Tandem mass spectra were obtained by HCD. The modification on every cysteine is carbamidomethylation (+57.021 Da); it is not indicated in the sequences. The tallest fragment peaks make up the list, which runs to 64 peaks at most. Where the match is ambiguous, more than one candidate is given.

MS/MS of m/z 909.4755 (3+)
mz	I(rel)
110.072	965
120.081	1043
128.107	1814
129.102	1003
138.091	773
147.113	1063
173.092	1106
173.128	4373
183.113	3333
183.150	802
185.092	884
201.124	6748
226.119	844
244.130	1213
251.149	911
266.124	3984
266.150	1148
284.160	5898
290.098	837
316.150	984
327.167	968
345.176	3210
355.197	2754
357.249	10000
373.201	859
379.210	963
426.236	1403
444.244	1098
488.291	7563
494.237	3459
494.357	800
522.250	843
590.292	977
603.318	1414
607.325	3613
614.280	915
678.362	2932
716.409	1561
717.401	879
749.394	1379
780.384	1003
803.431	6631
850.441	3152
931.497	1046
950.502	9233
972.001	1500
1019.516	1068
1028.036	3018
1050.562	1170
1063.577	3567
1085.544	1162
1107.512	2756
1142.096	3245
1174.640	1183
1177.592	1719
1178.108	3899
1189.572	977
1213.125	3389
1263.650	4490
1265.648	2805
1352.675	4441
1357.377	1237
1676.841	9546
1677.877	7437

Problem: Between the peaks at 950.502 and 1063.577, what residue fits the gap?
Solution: The observed gap, 113.075, agrees with the residue mass of leucine or isoleucine (L/I), 113.084.

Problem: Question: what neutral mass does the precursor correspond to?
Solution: 2725.405 Da, i.e. (m/z − 1.00728) × 3.

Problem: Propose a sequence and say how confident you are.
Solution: VTTAAIDIHQPNISSDLFSLDMPLK (0.99)

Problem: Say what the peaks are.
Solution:
110.07  H immonium
120.08  F immonium
129.10  y1-H2O
147.11  y1
173.09  internal-TA
173.13  a2
183.11  b2-H2O
201.12  b2
226.12  internal-QP
244.13  internal-TAA
251.15  internal-IH
266.12  internal-HQ
284.16  b3-H2O
290.10  internal-SSD
316.15  internal-SDL
345.18  internal-TTAA
355.20  b4-H2O
357.25  y3
379.21  internal-IHQ
426.24  b5-H2O
444.24  b5
488.29  y4
494.24  internal-DIHQ
603.32  y5
614.28  internal-PNISSD
716.41  y6
803.43  y7
950.50  y8
1019.52  y18-NH3++
1028.04  y18++
1050.56  b10
1063.58  y9
1085.54  y19++
1142.10  y20++
1177.59  y21++
1213.13  y22++
1263.65  y23++
1265.65  y11
1352.68  y12
1676.84  y15

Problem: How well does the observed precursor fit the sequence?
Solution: Computed m/z 909.4738, giving +1.8 ppm error.